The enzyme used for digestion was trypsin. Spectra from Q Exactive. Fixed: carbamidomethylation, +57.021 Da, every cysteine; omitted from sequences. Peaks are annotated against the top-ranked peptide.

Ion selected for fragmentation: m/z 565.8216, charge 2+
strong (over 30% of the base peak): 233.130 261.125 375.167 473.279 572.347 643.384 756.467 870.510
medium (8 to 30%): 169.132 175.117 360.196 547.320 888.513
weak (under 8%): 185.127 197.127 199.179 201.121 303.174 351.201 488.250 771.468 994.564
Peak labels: {"y1": 175.117, "y3": 303.174, "y4": 360.196, "y5": 473.279, "y6": 572.347, "y7": 643.384, "y8": 756.467, "y9": 870.510, "b2": 261.125, "b3": 375.167, "b4": 488.250, "b2-64": 197.127, "a2": 233.130, "IA internal": 185.127}
Proposed peptide: M[Oxidation]LNIAVIGAGR
Reliability: 0.99
Molecular formula: C48H87N15O14S | Precursor error: +0.8 ppm | Share of listed intensity explained: 86% | Cleavages seen: 8 of 10 | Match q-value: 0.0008